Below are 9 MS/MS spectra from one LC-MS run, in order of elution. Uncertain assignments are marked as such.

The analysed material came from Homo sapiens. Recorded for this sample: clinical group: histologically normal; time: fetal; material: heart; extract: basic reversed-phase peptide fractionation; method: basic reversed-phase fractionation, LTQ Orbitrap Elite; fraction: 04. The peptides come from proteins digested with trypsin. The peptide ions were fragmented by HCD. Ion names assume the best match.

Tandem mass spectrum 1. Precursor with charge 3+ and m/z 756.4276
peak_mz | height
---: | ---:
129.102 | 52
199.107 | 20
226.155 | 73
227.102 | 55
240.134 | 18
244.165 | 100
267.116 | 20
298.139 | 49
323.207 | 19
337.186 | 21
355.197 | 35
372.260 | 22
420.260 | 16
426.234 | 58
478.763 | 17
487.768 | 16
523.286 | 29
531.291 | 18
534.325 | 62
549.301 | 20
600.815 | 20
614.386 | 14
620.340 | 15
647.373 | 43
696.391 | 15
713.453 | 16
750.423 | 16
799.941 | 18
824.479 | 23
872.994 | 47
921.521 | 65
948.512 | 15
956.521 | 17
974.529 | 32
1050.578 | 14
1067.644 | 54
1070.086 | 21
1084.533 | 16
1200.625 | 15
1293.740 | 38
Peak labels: 244.165 is y2 +PK, 372.260 is y3 +K, 614.386 is y5 +IE, 713.453 is y6 +V, 1067.644 is y9 +PEK, 534.325 is y9^2, 1293.740 is y11 +PE, 647.373 is y11^2, 872.994 is y15^2, 921.521 is y16^2 +P, 1070.086 is y19^2 +PEA, 226.155 is b2 +KP, 355.197 is b3 +E, 426.234 is b4 +A, 523.286 is b5 +P, 620.340 is b6 +P, 974.529 is b9 +PKE, 487.768 is b9^2, 1200.625 is b11 +PE, 600.815 is b11^2, 948.512 is b17^2, 129.102 is y1-H2O, 337.186 is b3-H2O, 956.521 is b9-H2O, 478.763 is b9-H2O^2, 750.423 is parent-H2O^3, 199.107 is internal-PE-CO, 227.102 is internal-PE, 298.139 is internal-PEA, 323.207 is internal-PPK, 420.260 is internal-PPPK, 549.301 is internal-PPPKE, 696.391 is internal-PEKVIE
Candidate: KPEAPPPKEPEPEKVIEKPK (confident)
Elemental formula: C104H171N25O31 | Cleavages seen: 12 of 19 | Neutral mass: 2266.261 Da

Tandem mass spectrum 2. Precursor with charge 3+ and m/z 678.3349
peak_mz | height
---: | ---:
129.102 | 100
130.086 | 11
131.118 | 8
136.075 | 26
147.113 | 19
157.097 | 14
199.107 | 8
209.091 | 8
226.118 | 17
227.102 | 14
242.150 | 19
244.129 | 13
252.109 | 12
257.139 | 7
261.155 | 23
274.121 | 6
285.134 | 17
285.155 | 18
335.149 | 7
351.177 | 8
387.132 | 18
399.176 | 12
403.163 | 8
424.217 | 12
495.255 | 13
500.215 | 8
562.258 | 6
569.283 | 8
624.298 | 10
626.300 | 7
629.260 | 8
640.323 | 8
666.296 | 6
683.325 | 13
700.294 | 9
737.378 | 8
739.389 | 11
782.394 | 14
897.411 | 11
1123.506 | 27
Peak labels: 147.113 is y1 +K, 261.155 is y2 +N, 424.217 is y3 +Y, 495.255 is y4 +A, 624.298 is y5 +E, 737.378 is y6 +L, 897.411 is y7 +C[Carbamidomethyl], 1123.506 is y9 +PE, 562.258 is y9^2, 626.300 is y10^2 +K, 157.097 is b1 +[Carbamyl]-L, 285.155 is b2 +Q, 569.283 is b4 +FH, 683.325 is b5 +N, 782.394 is b6 +V, 130.086 is y1-NH3, 244.129 is y2-NH3, 666.296 is b5-NH3, 129.102 is a1, 199.107 is internal-PE-CO, 209.091 is internal-PE-H2O, 227.102 is internal-PE, 252.109 is internal-HN, 257.139 is internal-FH-CO, 274.121 is internal-C[Carbamidomethyl]L, 285.134 is internal-FH, 351.177 is internal-HNV, 387.132 is internal-PEC[Carbamidomethyl], 399.176 is internal-FHN, 403.163 is internal-EC[Carbamidomethyl]L, 500.215 is internal-PEC[Carbamidomethyl]L, 629.260 is internal-PEC[Carbamidomethyl]LE, 700.294 is internal-PEC[Carbamidomethyl]LEA, 136.075 is imm(Y)
Candidate: [Carbamyl]-LQFHNVKPEC[Carbamidomethyl]LEAYNK (confident)
Elemental formula: C90H137N25O27S | Cleavages seen: 13 of 15 | Neutral mass: 2031.983 Da

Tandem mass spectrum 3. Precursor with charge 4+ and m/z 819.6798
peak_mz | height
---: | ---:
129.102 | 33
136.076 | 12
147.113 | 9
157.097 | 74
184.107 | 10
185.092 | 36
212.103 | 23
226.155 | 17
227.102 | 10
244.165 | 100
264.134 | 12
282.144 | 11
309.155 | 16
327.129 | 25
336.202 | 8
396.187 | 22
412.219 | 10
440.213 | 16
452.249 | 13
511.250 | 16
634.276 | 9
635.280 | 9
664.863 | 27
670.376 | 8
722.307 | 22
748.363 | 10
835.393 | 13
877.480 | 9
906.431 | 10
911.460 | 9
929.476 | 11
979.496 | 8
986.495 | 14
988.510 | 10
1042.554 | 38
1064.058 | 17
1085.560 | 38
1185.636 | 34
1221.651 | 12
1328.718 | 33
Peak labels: 147.113 is y1 +K, 244.165 is y2 +P, 877.480 is y8, 1328.718 is y12, 664.863 is y12^2, 1185.636 is y22^2, 185.092 is b2 +SP, 282.144 is b3 +P, 396.187 is b4 +N, 722.307 is b7 +PDN, 835.393 is b8 +I, 906.431 is b9 +A, 129.102 is y1-H2O, 226.155 is y2-H2O, 264.134 is b3-H2O, 157.097 is a2, 184.107 is internal-PN-CO, 212.103 is internal-PN, 227.102 is internal-PE, 309.155 is internal-PPN, 327.129 is internal-NPD, 440.213 is internal-PDNI, 452.249 is internal-PPEK, 511.250 is internal-PDNIA, 635.280 is internal-PPNPDN, 136.076 is imm(Y)
Candidate: SPPNPDNIAPGYSGPLKEIPPEKFNTTAVPK (probable)
Elemental formula: C149H231N37O46 | Cleavages seen: 10 of 30 | Neutral mass: 3274.690 Da

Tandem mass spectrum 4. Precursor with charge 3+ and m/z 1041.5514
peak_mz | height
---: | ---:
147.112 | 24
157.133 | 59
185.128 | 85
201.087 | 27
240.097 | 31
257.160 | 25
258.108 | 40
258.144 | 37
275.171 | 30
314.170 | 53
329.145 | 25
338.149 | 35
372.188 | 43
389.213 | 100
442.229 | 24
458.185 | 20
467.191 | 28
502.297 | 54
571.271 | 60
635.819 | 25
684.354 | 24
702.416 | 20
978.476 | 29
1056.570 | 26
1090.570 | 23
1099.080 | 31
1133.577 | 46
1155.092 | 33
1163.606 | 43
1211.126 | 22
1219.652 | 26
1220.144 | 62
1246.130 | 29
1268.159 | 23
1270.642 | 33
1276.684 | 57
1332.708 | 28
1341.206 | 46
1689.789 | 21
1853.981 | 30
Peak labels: 147.112 is y1 +K, 275.171 is y2 +Q, 389.213 is y3 +N, 502.297 is y4 +I, 702.416 is y6 +SL, 1133.577 is y10, 1270.642 is y11 +H, 635.819 is y11^2, 1099.080 is y19^2, 1163.606 is y20^2 +E, 1220.144 is y21^2 +I, 1276.684 is y22^2 +L, 1341.206 is y23^2 +E, 185.128 is b2 +LA, 314.170 is b3 +E, 442.229 is b4 +Q, 571.271 is b5 +E, 684.354 is b6 +L, 257.160 is y2-H2O, 258.144 is y2-NH3, 372.188 is y3-NH3, 1090.570 is y19-NH3^2, 1155.092 is y20-NH3^2, 157.133 is a2, 201.087 is internal-AE, 240.097 is internal-EQ-H2O, 258.108 is internal-EQ, 329.145 is internal-AEQ, 458.185 is internal-AEQE
Candidate: LAEQELIETSERVQLLHSQ[Deamidated]NTSLINQK (possible); or LAEQELIETSERVQLLHSQN[Deamidated]TSLINQK (possible)
The doubt is over which residue is modified.
Neutral mass: 3121.632 Da

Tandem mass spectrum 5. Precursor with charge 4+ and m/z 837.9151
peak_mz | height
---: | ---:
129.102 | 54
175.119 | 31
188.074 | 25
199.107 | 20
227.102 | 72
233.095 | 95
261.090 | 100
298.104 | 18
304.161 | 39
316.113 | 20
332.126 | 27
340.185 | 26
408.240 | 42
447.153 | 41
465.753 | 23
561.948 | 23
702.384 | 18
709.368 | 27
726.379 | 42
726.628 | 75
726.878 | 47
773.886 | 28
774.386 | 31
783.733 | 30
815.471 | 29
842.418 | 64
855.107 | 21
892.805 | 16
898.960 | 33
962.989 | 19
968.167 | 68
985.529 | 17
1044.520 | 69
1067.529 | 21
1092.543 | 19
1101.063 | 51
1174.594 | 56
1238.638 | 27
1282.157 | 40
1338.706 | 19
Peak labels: 175.119 is y1 +R, 304.161 is y2 +E, 702.384 is y5 +IRE, 815.471 is y6 +L, 408.240 is y6^2, 465.753 is y7^2 +D, 709.368 is y11^2, 773.886 is y12^2 +E, 842.418 is y13^2 +H, 561.948 is y13^3, 898.960 is y14^2 +L, 962.989 is y15^2 +Q, 1044.520 is y16^2 +Y, 1101.063 is y17^2 +L, 1174.594 is y18^2 +F, 1238.638 is y19^2 +K, 1282.157 is y20^2 +S, 855.107 is y20^3, 1338.706 is y21^2 +L, 892.805 is y21^3, 968.167 is y23^3 +PE, 261.090 is b2 +ME, 332.126 is b3 +A, 447.153 is b4 +D, 1092.543 is y17-NH3^2, 233.095 is a2, 199.107 is internal-PE-CO, 227.102 is internal-PE, 298.104 is internal-EAD-H2O, 316.113 is internal-EAD, 340.185 is internal-PEL, 774.386 is y12^2 iso1
Candidate: MEADPELSKFLYQLHETEKEDLIREER (confident)
Elemental formula: C146H230N38O50S | Cleavages seen: 19 of 26 | Neutral mass: 3347.631 Da

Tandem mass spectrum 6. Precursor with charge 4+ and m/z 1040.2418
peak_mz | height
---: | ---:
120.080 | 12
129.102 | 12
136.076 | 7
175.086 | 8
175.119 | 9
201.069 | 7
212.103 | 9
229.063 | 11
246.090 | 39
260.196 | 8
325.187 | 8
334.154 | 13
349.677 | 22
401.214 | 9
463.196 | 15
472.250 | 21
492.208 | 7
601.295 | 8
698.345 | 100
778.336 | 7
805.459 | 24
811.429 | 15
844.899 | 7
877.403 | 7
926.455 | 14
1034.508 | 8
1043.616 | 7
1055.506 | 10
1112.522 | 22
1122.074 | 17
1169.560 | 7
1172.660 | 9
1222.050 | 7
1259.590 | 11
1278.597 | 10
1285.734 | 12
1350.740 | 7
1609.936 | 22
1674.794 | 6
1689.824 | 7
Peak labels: 175.119 is y1 +R, 401.214 is y3 +PE, 472.250 is y4 +A, 601.295 is y5 +E, 698.345 is y6 +P, 349.677 is y6^2, 811.429 is y7 +I, 926.455 is y8 +D, 1055.506 is y9 +E, 1112.522 is y10 +G, 1259.590 is y11 +F, 246.090 is b2 +MN, 229.063 is b2-NH3, 120.080 is imm(F), 136.076 is imm(Y)
Candidate: MNYSDAIVWLKEHDVKKEDGTFYEFGEDIPEAPER (probable)
Elemental formula: C187H273N45O61S | Cleavages seen: 11 of 34 | Neutral mass: 4156.938 Da

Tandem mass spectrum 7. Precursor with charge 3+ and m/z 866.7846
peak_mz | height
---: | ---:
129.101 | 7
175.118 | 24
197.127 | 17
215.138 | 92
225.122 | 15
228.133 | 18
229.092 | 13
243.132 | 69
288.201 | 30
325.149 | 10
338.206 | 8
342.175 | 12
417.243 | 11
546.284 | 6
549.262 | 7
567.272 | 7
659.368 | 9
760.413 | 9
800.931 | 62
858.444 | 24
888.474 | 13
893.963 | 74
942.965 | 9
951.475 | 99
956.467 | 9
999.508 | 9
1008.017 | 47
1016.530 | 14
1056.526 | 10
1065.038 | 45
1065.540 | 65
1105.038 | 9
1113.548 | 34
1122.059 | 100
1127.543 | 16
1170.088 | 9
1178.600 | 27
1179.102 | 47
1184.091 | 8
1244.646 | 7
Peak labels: 175.118 is y1 +R, 288.201 is y2 +L, 417.243 is y3 +E, 546.284 is y4 +E, 659.368 is y5 +L, 760.413 is y6 +T, 888.474 is y7 +Q, 1016.530 is y8 +Q, 1244.646 is y10 +EV, 800.931 is y13^2 +SLR, 858.444 is y14^2 +D, 893.963 is y15^2 +A, 951.475 is y16^2 +D, 1008.017 is y17^2 +L, 1065.038 is y18^2 +N, 1122.059 is y19^2 +N, 1178.600 is y20^2 +I, 243.132 is b2 +EL, 999.508 is y8-NH3, 942.965 is y16-NH3^2, 1056.526 is y18-NH3^2, 1113.548 is y19-NH3^2, 1170.088 is y20-NH3^2, 225.122 is b2-H2O, 338.206 is b3-H2O, 567.272 is b5-NH3, 215.138 is a2, 228.133 is internal-IN, 229.092 is internal-NN, 342.175 is internal-INN, 1065.540 is y18^2 iso1, 1179.102 is y20^2 iso1
Candidate: ELINNLDADSLREVQQTLEELR (confident)
Elemental formula: C109H184N32O41 | Cleavages seen: 17 of 21 | Neutral mass: 2597.332 Da

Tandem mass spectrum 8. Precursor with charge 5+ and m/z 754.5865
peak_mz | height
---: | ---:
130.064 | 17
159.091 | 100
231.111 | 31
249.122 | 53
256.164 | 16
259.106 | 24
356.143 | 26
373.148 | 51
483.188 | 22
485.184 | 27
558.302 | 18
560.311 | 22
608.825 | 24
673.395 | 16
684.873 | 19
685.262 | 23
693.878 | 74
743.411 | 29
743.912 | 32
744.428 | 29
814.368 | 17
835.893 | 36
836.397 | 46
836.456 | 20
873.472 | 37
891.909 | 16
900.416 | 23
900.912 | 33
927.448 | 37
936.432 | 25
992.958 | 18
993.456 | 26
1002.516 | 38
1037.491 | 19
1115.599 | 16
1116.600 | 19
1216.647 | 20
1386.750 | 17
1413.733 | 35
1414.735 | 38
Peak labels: 560.311 is y4, 673.395 is y5 +I, 744.428 is y6 +A, 873.472 is y7 +E, 1002.516 is y8 +E, 1115.599 is y9 +L, 558.302 is y9^2, 1216.647 is y10 +T, 608.825 is y10^2, 1386.750 is y12 +GL, 693.878 is y12^2, 743.411 is y13^2 +V, 836.456 is y14^2 +W, 256.164 is b3 +AAI, 1413.733 is b12, 684.873 is y12-H2O^2, 356.143 is internal-PEE, 485.184 is internal-PEEE, 685.262 is internal-PEEEAE, 159.091 is imm(W), 743.912 is y13^2 iso1, 1116.600 is y9 iso1, 1414.735 is b12 iso1
Candidate: AAIYDKYKEFAIPEEEAEWVGLTLEEAIEKQR (probable)
Elemental formula: C172H262N40O55 | Cleavages seen: 12 of 31 | Neutral mass: 3767.896 Da

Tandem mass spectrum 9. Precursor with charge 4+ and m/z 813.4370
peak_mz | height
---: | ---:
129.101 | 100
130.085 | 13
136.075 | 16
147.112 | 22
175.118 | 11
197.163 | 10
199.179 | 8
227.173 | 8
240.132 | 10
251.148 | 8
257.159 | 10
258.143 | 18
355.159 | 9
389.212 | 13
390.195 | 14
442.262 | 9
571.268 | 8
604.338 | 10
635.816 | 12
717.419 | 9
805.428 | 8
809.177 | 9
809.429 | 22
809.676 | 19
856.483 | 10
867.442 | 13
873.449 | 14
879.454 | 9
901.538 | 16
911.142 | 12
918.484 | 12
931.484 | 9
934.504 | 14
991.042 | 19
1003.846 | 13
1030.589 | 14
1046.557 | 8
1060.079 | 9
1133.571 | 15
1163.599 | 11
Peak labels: 147.112 is y1 +K, 390.195 is y3 +N[Deamidated]Q, 918.484 is y8, 1133.571 is y10 +SQ, 635.816 is y11^2 +H, 1163.599 is y20^2, 1003.846 is y26^3, 442.262 is b4, 934.504 is b16^2, 991.042 is b17^2 +L, 129.101 is y1-H2O, 130.085 is y1-NH3, 257.159 is y2-H2O, 258.143 is y2-NH3, 805.428 is b14-NH3^2, 809.177 is parent-NH3^4, 809.429 is parent-NH3^4 iso1, 809.676 is parent-NH3^4 iso2
Candidate: KLAEQELIETSERVQLLHSQNTSLIN[Deamidated]QK (possible); or KLAEQELIETSERVQLLHSQN[Deamidated]TSLINQK (unlikely); or KLAEQELIETSERVQLLHSQNTSLINQ[Deamidated]K (unlikely)
The doubt is over which residue is modified.
Neutral mass: 3249.719 Da